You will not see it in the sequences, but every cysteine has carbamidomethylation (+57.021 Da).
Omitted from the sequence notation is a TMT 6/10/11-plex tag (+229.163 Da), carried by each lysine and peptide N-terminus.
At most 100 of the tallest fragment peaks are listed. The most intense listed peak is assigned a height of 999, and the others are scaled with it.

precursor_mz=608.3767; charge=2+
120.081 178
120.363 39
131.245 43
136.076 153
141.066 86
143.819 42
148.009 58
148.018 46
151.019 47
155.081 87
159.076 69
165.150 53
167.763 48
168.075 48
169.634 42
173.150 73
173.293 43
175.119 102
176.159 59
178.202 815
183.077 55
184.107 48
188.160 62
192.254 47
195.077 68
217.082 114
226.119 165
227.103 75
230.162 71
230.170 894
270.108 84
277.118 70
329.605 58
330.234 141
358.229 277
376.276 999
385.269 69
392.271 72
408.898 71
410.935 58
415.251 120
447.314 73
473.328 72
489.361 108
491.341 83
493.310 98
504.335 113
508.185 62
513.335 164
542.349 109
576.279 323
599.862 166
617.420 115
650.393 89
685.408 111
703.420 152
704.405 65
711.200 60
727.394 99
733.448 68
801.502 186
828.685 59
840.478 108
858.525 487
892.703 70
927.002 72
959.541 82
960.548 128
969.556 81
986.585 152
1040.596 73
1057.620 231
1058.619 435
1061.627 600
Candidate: QGPSQLK - 90%
Mods: only the fixed ones
Protein's organism: Mus musculus
Precursor neutral mass: 1214.739 Da
Order not shown by the fragments: P3-S4
Assignments: 376.276 -> y1 | 230.170 -> whole tag | 858.525 -> y6 | 358.229 -> b1 | 801.502 -> y5 | 599.862 -> p-NH3++ | 330.234 -> a1 | 415.251 -> b2 | 617.420 -> y3 | 489.361 -> y2 | 840.478 -> b6 | 727.394 -> b5

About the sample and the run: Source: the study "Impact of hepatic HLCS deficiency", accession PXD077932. Species: Mus musculus. Sample conditions: run type: fraction series; material: liver; genotype: Hlcs floxed; time: 24 h fasted; tmt mix: eGFP-injected control and iCre-injected Hlcs liver knockout; fraction: 3. The protease here was trypsin. Mass spectrometer: Orbitrap Fusion Lumos. Fragmentation method: HCD.